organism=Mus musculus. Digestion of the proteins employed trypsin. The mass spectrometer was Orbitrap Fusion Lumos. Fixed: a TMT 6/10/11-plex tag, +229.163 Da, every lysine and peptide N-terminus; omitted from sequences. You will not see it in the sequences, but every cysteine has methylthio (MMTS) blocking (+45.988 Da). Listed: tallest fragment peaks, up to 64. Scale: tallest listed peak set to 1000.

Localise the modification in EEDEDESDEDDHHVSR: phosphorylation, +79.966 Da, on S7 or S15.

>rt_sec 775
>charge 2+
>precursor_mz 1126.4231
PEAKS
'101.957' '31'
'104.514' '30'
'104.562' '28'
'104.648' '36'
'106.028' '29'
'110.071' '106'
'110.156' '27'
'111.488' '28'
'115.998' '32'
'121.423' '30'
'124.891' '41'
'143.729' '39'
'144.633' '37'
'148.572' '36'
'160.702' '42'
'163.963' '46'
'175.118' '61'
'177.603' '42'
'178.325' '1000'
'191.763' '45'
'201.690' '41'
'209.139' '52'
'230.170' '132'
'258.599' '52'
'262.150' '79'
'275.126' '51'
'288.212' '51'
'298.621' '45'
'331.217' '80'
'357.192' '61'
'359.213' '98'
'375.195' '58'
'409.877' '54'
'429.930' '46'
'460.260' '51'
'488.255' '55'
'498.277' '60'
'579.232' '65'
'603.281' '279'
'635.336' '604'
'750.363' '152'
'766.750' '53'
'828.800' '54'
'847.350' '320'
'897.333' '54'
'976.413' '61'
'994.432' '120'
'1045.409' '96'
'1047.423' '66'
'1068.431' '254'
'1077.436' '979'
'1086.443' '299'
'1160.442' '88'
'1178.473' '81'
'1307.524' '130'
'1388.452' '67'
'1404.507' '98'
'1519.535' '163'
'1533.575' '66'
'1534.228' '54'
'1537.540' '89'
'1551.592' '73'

The assignment to S7 agrees with y5 at 635.336, y6 at 750.363 and y8 at 994.432, while the assignment to S15 does not. The modification is placed on S7, which gives EEDEDES(+79.97)DEDDHHVSR.

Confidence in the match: 0.99
Ion assignments: 175.12 [y1 +R]; 262.15 [y2 +S]; 498.28 [y4 +HV]; 635.34 [y5 +H]; 750.36 [y6 +D]; 994.43 [y8 +ED]; 359.21 [b1 +E]; 488.26 [b2 +E]; 603.28 [b3 +D]; 847.35 [b5 +ED]; 1178.47 [y10-H3PO4]; 1307.52 [y11-H3PO4]; 1551.59 [y13-H3PO4]; 1045.41 [b7-H3PO4]; 1160.44 [b8-H3PO4]; 1404.51 [b10-H3PO4]; 1519.54 [b11-H3PO4]; 828.80 [b12-H3PO4++]; 897.33 [b13-H3PO4++]; 331.22 [a1]; 460.26 [a2]; 1077.44 [p-H3PO4++]; 275.13 [internal-HH]; 110.07 [imm H]; 230.17 [cleaved tag]